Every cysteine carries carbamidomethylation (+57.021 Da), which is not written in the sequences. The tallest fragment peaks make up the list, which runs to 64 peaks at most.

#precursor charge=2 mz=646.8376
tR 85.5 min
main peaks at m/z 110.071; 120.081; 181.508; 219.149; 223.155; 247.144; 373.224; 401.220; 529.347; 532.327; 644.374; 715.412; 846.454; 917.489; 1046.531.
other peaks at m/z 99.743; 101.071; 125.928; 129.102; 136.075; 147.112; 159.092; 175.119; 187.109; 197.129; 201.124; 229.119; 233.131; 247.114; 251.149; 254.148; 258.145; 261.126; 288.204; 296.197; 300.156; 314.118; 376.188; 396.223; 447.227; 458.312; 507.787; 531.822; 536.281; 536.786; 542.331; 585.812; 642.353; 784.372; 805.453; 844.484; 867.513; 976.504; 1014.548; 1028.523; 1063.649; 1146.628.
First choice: FVEAMADAGILR
ID confidence: very high, 99%
Elemental formula: C57H93N15O17S; Intensity explained: 57%; Cleavages seen: 9 of 11; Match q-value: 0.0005; Protein: Leucine--tRNA ligase, cytoplasmic (LARS1, Q9P2J5); Location: 755-766; Taxon: Homo sapiens; Measured neutral mass: 1291.661 Da
What each peak is:
y1 175.119
y2 288.204
y4 458.312
y5 529.347
y6 644.374
y7 715.412
y8 846.454
y9 917.489
y10 1046.531
b2 247.144
b3 376.188
b4 447.227
y10-H2O 1028.523
a2 219.149
internal-VE-CO 201.124
internal-VE 229.119
internal-VEA 300.156
imm. F 120.081

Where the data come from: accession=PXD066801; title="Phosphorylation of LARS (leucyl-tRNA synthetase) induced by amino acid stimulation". Sample organism: Homo sapiens. Sample conditions: strain: HEK293T; material: cells; genotype: overexpression of FLAG-tagged LARS; extract: anti-FLAG affinity purification, in-gel digest of LARS band. Proteins were proteolysed with trypsin. MS/MS acquired on Orbitrap Eclipse.